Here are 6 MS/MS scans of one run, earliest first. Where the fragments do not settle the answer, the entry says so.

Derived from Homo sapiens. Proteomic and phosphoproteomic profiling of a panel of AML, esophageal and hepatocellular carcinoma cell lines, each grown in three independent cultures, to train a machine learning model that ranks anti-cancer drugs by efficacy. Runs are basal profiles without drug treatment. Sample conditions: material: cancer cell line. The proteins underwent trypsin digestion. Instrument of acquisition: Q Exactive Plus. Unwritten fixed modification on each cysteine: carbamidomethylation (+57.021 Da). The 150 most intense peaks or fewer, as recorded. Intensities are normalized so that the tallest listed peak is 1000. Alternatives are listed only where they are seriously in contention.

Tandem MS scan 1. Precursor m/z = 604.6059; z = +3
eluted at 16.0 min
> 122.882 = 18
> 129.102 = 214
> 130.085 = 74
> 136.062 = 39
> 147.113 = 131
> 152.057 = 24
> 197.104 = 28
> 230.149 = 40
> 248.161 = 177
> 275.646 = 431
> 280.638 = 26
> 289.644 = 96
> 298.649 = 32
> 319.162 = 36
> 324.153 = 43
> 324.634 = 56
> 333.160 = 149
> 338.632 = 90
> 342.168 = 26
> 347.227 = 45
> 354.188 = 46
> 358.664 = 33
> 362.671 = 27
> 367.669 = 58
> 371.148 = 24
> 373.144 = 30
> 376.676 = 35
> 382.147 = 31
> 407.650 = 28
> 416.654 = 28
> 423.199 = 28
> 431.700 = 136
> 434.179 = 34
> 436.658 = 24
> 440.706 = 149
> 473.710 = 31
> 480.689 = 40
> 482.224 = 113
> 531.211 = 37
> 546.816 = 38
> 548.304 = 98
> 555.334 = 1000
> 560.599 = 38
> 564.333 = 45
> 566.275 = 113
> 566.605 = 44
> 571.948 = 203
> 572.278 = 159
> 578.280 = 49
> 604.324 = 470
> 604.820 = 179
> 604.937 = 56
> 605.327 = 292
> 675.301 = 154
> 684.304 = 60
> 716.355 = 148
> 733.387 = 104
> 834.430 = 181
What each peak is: 129.102 -> y1-H2O | 571.948 -> precursor-H3PO4(3+) | 834.430 -> y9 | 248.161 -> y2 | 572.278 -> precursor-H3PO4(3+) M+1 | 440.706 -> b9-H3PO4(2+) | 333.160 -> b7-H3PO4(2+) | 716.355 -> y8-NH3 | 147.113 -> y1 | 733.387 -> y8 | 548.304 -> y6 | 289.644 -> b6-H3PO4(2+) | 338.632 -> b6(2+) | 130.085 -> y1-NH3 | 684.304 -> b15-H3PO4(2+) | 578.280 -> b6-H3PO4 | 354.188 -> b4-H3PO4 | 347.227 -> y3 | 480.689 -> b9-H2O(2+) | 230.149 -> y2-H2O | 531.211 -> b10-H2O(2+) | 376.676 -> b8-H3PO4(2+) | 382.147 -> b7(2+) | 373.144 -> b7-H2O(2+) | 197.104 -> b2-NH3
Interpretation: GRAS(+79.97)SHSSQTQGGGSVTK, moderate; else GRASS(+79.97)HSSQTQGGGSVTK, very low
Same sequence; the site is what is uncertain.
Taxon: Homo sapiens

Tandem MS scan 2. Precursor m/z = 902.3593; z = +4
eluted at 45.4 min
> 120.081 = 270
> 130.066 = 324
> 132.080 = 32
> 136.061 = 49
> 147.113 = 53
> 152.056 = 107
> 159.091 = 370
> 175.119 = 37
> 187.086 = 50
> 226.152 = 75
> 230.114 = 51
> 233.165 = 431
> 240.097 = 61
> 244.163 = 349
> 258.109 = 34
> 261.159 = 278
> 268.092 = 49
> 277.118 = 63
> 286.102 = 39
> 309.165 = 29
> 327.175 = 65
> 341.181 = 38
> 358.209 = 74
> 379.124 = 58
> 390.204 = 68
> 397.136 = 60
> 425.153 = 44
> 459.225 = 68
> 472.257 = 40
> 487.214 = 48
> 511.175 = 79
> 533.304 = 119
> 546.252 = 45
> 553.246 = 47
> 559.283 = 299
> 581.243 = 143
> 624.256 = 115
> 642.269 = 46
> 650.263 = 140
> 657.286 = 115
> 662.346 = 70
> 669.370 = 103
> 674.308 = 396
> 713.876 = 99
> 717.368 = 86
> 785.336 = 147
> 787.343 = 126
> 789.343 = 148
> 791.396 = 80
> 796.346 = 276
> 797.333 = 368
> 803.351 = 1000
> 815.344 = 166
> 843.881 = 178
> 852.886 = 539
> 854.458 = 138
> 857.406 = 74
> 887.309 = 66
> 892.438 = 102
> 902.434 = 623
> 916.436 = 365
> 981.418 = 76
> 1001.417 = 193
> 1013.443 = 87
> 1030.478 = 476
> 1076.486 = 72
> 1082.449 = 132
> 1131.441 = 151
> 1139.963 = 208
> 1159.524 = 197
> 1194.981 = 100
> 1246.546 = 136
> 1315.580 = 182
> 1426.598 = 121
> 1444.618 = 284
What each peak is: 159.091 -> W immonium | 797.333 -> b7-H2O | 120.081 -> F immonium | 1139.963 -> y20-H3PO4(2+) | 1001.417 -> b8 | 815.344 -> b7 | 1131.441 -> y19(2+) | 581.243 -> b5 | 650.263 -> b6-H2O | 1082.449 -> y19-H3PO4(2+) | 533.304 -> y5 | 892.438 -> y8 | 717.368 -> b7-H3PO4 | 791.396 -> y7 | 981.418 -> y17-H3PO4(2+) | 1076.486 -> y10-H3PO4 | 662.346 -> y6 | 327.175 -> b3-H3PO4 | 147.113 -> y1 | 553.246 -> a5 | 425.153 -> b3
Interpretation: RS(+79.97)TGVSFWTQDSDENEQEQQS(+79.97)DTEEGSNKK, moderate; else RST(+79.97)GVSFWTQDSDENEQEQQS(+79.97)DTEEGSNKK, very low
Same sequence; the site is what is uncertain.
Taxon: Homo sapiens

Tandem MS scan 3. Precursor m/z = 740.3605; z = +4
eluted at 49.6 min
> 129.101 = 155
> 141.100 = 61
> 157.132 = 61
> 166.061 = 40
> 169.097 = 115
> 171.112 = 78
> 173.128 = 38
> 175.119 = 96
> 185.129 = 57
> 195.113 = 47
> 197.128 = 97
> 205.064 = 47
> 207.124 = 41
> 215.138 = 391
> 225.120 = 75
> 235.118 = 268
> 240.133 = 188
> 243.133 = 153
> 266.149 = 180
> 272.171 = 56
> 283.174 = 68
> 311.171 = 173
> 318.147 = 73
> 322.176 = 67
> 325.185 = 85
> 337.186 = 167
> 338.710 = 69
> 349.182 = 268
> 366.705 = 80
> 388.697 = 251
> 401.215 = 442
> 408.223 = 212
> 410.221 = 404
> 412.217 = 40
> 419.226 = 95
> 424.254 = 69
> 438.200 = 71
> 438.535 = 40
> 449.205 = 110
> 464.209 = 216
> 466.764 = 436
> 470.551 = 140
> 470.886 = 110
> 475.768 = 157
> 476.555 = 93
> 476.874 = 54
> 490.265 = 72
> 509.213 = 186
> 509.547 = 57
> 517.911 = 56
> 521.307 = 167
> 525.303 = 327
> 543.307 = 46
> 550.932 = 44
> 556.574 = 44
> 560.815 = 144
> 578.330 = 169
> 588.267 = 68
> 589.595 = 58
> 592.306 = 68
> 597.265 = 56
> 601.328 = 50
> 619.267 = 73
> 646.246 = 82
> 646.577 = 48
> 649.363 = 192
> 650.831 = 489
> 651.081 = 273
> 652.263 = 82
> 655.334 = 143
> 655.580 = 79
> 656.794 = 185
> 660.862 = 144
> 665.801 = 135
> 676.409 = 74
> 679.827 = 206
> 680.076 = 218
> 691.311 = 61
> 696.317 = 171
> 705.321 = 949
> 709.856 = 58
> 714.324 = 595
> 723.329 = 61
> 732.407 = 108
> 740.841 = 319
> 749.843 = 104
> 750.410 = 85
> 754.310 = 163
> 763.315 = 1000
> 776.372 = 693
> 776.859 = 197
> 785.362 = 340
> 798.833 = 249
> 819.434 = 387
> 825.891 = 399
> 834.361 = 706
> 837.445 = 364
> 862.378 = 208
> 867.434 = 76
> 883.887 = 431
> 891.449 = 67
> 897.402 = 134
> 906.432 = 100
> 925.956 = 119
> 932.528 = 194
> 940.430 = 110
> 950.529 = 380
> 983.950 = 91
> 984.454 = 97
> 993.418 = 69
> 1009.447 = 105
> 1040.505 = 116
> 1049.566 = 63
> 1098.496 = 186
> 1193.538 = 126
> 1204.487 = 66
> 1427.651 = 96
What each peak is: 763.315 -> y14(2+) | 834.361 -> y16(2+) | 714.324 -> y14-H3PO4(2+) | 883.887 -> y17(2+) | 215.138 -> a2 | 785.362 -> y16-H3PO4(2+) | 349.182 -> y3 | 388.697 -> y7(2+) | 798.833 -> y15(2+) | 680.076 -> y28(4+) M+1 | 464.209 -> y4 | 408.223 -> int. PPAAA | 679.827 -> y28(4+) | 240.133 -> int. PAA | 509.213 -> y14(3+) | 1098.496 -> y22(2+) | 266.149 -> int. PPA | 311.171 -> int. PAAA | 521.307 -> int. PPAAAI | 337.186 -> int. PPAA | 754.310 -> y14-H2O(2+) | 243.133 -> b2 | 665.801 -> y13-H3PO4(2+) | 1193.538 -> y12-H3PO4 | 940.430 -> y18(2+) | 749.843 -> y15-H3PO4(2+) | 984.454 -> y19(2+) M+1 | 175.119 -> y1 | 1427.651 -> y14-H3PO4 | 419.226 -> b4-H2O | 983.950 -> y19(2+) | 225.120 -> b2-H2O | 490.265 -> b5-H2O | 424.254 -> int. PAAAI | 592.306 -> y5 | 322.176 -> b3-H2O | 1204.487 -> y11 | 589.595 -> y17(3+) | 509.547 -> y14(3+) M+1 | 556.574 -> y16(3+)
Interpretation: ELPPAAAIGATSLVAAPHSS(+79.97)SSSPSKDSSR, very low; else ELPPAAAIGATSLVAAPHSSS(+79.97)SSPSKDSSR, very low; else ELPPAAAIGATSLVAAPHSSSSS(+79.97)PSKDSSR, very low; else ELPPAAAIGATSLVAAPHS(+79.97)SSSSPSKDSSR, very low
Same sequence; the site is what is uncertain.
Taxon: Homo sapiens

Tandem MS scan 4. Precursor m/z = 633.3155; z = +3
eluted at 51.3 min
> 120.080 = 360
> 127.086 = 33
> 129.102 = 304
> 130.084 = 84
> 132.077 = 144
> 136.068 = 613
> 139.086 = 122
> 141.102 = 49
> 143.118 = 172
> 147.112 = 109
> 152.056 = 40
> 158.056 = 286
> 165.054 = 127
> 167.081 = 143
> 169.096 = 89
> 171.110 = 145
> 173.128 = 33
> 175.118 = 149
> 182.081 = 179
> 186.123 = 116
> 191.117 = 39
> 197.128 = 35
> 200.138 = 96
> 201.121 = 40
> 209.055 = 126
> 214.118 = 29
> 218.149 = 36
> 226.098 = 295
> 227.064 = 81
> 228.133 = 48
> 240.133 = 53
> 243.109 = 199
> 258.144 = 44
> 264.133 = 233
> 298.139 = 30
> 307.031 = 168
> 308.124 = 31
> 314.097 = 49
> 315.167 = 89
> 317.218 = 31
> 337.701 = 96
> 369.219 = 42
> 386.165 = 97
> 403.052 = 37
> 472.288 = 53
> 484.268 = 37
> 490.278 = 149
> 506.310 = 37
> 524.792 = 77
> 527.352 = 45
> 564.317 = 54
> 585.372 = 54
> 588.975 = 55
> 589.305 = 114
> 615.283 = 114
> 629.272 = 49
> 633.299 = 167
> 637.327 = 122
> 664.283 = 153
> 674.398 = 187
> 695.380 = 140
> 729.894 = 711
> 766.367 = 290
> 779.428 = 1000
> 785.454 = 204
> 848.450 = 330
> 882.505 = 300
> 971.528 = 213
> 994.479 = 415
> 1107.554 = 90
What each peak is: 779.428 -> y14-H3PO4(2+) | 729.894 -> y13-H3PO4(2+) | 120.080 -> F immonium | 971.528 -> y9 | 243.109 -> b2 | 674.398 -> y6 | 175.118 -> y1 | 695.380 -> y12(2+) | 337.701 -> y6(2+) | 564.317 -> y10(2+) | 506.310 -> y4 | 298.139 -> int. PAE
Interpretation: NQVS(+79.97)YVRPAEPAFLAR, very high
Modifications: phosphorylation on S4
Mass error: -0.0 ppm
Explained intensity: 30%
Cleavages seen: 7 of 15
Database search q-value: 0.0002
Taxon: Homo sapiens
Residues whose order the peaks leave open: N1-Q2, V3-S4, Y5-V6, P8-E10, P11-A12, F13-A15

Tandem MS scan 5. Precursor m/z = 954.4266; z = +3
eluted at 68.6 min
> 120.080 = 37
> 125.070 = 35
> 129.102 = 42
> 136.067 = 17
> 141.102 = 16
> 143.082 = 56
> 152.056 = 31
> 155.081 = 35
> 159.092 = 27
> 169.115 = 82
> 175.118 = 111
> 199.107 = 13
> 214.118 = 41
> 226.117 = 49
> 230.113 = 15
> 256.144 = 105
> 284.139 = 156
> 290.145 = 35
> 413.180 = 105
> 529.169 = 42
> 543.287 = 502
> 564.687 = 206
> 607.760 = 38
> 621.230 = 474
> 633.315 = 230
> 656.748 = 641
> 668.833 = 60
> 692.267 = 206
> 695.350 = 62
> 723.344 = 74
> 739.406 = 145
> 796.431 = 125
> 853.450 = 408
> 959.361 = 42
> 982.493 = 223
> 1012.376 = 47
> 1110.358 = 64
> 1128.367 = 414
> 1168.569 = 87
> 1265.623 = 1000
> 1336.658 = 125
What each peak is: 1265.623 -> y12 | 543.287 -> y5 | 1128.367 -> b11 | 853.450 -> y9 | 633.315 -> y12(2+) | 982.493 -> y10 | 284.139 -> int. PW | 739.406 -> y7 | 796.431 -> y8 | 1336.658 -> y13 | 175.118 -> y1 | 413.180 -> int. PWE | 256.144 -> int. PW-CO | 1168.569 -> y11 | 1110.358 -> b11-H2O | 695.350 -> y14-H2O(2+) | 668.833 -> y13(2+) | 143.082 -> b2 | 959.361 -> b10-H3PO4 | 214.118 -> int. AAA | 155.081 -> int. GP | 290.145 -> y2 | 125.070 -> b2-H2O | 159.092 -> W immonium | 230.113 -> b3
Interpretation: AASGEDS(+79.97)TEEALAAAAAPWEGGPVPGVDR, low; else AASGEDST(+79.97)EEALAAAAAPWEGGPVPGVDR, very low; else AAS(+79.97)GEDSTEEALAAAAAPWEGGPVPGVDR, very low
Same sequence; the site is what is uncertain.
Taxon: Homo sapiens

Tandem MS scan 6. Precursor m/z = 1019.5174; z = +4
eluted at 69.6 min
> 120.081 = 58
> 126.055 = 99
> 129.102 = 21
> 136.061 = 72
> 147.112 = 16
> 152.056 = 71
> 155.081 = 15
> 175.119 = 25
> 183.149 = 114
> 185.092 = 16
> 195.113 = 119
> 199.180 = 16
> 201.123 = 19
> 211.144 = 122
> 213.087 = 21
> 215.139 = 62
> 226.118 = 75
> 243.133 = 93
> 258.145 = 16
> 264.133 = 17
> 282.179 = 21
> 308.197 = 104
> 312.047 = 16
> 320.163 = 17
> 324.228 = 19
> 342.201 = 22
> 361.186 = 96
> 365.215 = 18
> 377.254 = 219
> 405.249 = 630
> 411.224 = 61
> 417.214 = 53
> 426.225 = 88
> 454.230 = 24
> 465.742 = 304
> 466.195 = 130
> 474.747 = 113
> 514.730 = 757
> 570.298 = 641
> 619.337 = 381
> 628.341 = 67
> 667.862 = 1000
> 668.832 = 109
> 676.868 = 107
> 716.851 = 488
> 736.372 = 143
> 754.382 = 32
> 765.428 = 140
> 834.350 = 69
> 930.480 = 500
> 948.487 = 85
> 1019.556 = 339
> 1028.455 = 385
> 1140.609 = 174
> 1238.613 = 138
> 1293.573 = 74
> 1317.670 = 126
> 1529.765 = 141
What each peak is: 667.862 -> y14-H3PO4(2+) | 514.730 -> y10(2+) | 570.298 -> y6 | 405.249 -> int. LPPP | 930.480 -> y10-H3PO4 | 716.851 -> y14(2+) | 1028.455 -> y10 | 619.337 -> y13-H3PO4(2+) | 465.742 -> y10-H3PO4(2+) | 1140.609 -> y12-H3PO4 | 736.372 -> y8-H3PO4 | 1317.670 -> y26-H2O(2+) | 211.144 -> int. PL | 195.113 -> int. PP | 183.149 -> int. PL-CO | 308.197 -> int. LPP | 243.133 -> b2 | 226.118 -> int. PGA | 834.350 -> y8 | 215.139 -> a2 | 411.224 -> b4-H2O | 417.214 -> y9-H3PO4(2+) | 175.119 -> y1 | 342.201 -> b3 | 213.087 -> int. PD | 282.179 -> int. APL | 324.228 -> int. PLL | 201.123 -> int. LS | 320.163 -> y7-H3PO4(2+) | 185.092 -> int. SP | 155.081 -> int. PG
Interpretation: LEVSVDGLTLSPDPEERPGAEGAPLLPPPLPPPS(+79.97)PPGSGR, high
Modifications: phosphorylation on S34
Mass error: +1.3 ppm
Explained intensity: 74%
Cleavages seen: 7 of 39
Taxon: Homo sapiens
Residues whose order the peaks leave open: L1-E2, S4-L26, P27-L30, P33-S34, P35-G39